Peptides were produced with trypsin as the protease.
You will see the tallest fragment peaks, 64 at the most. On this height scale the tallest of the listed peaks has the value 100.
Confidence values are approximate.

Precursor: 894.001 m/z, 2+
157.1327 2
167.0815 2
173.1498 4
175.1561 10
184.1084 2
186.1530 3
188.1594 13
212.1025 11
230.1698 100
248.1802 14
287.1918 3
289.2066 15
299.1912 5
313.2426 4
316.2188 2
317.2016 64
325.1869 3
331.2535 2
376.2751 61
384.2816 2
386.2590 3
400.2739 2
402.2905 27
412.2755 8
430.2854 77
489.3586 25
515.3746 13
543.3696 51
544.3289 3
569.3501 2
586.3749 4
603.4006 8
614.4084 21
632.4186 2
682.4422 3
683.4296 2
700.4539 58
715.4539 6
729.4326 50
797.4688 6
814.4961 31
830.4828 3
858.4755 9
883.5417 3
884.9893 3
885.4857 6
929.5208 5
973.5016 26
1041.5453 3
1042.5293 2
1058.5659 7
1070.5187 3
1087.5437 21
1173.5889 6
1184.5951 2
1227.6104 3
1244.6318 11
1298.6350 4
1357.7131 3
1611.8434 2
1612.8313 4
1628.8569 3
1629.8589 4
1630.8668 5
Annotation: {"y1": 376.2751, "y2": 489.3586, "y3": 603.4006, "y4": 700.4539, "y5": 814.4961, "y6": 929.5208, "y7": 1058.5659, "y8": 1173.5889, "y9": 1244.6318, "y10": 1357.7131, "b1": 317.2016, "b2": 430.2854, "b3": 543.3696, "b4": 614.4084, "b5": 729.4326, "b6": 858.4755, "b7": 973.5016, "b8": 1087.5437, "b9": 1184.5951, "b10": 1298.6350, "y3-NH3": 586.3749, "y4-H2O": 682.4422, "y4-NH3": 683.4296, "y5-NH3": 797.4688, "y7-NH3": 1041.5453, "y9-NH3": 1227.6104, "b2-H2O": 412.2755, "b8-NH3": 1070.5187, "a1": 289.2066, "a2": 402.2905, "a3": 515.3746, "a6": 830.4828, "prec-H2O++": 884.9893, "prec-NH3++": 885.4857, "int NP-CO": 184.1084, "int NP": 212.1025, "int PNL": 325.1869, "cleaved tag": 230.1698}
Peptide candidates:
  (tmt)-SLIADEDNPNLK(tmt) (prob. 99%)
Modified residues: a TMT 6/10/11-plex tag on the N-terminus and a TMT 6/10/11-plex tag on K12
Monoisotopic mass: 1785.9878 Da
Explained intensity: 88%
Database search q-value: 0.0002
Neutral mass: 1785.987 Da
Stretches of unproven order: none